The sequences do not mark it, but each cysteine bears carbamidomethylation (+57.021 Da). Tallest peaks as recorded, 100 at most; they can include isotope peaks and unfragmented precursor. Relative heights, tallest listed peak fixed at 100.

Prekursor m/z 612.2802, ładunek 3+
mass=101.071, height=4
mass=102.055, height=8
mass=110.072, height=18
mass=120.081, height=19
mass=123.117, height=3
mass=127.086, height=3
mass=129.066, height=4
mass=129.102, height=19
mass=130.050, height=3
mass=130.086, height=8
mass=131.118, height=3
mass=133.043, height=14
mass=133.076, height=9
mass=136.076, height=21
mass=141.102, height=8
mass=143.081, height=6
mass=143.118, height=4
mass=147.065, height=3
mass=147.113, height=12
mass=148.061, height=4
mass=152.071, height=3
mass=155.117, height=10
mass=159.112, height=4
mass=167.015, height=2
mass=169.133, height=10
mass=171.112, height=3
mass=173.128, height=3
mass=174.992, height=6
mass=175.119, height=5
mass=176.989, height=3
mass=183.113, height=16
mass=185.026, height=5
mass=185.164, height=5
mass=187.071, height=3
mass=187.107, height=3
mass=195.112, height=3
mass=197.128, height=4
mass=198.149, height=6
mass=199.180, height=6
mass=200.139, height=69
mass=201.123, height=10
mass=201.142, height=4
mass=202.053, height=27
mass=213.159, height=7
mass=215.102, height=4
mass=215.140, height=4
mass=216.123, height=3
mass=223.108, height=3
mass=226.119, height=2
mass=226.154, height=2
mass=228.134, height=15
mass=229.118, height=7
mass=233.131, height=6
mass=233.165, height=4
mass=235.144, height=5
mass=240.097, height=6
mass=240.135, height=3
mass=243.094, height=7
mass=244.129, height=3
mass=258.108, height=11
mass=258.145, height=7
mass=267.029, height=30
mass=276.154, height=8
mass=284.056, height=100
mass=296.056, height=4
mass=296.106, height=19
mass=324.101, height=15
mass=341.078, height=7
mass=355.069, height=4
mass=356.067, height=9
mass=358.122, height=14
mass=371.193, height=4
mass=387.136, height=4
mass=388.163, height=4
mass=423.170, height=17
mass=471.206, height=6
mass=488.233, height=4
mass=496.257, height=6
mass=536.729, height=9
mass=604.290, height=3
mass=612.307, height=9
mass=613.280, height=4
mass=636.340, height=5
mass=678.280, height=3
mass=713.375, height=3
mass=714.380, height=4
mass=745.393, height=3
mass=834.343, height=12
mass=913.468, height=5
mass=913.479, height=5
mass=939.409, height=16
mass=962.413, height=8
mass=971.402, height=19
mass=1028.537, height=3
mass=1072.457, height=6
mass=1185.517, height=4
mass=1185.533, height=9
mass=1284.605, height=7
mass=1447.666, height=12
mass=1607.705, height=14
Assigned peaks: 101.071 Q immonium | 102.055 E immonium | 110.072 H immonium | 130.050 y1-H2O | 133.043 C(cam) immonium | 136.076 Y immonium | 148.061 y1 | 200.139 a2 | 201.142 a2+i | 228.134 b2 | 258.108 y2-H2O | 388.163 b3 | 423.170 CYV internal | 536.729 y9^2 | 834.343 y7 | 971.402 y8 | 1072.457 y9 | 1185.533 y10 | 1284.605 y11 | 1447.666 y12 | 1607.705 y13
ID: NLCYVITHGEDKEQE, almost certain
Formula: C77H119N21O29S; Mass error: -0.8 ppm; Matched intensity: 31%; Bond coverage: 8 of 14; Protein match: Myosin regulatory light chain 10 (myl10, Q567X8); Organism: Danio rerio; Order taken from the database: N1-L2, G9-Q14

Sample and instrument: The sample comes from Danio rerio. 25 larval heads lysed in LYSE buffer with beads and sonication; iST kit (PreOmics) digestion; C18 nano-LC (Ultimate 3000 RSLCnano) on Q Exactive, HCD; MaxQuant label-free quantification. Sample details: material: larval heads. Enzymatic digestion was performed using trypsin. The peptides were measured on Q Exactive. Note that fragments of known charge are reported as if singly charged.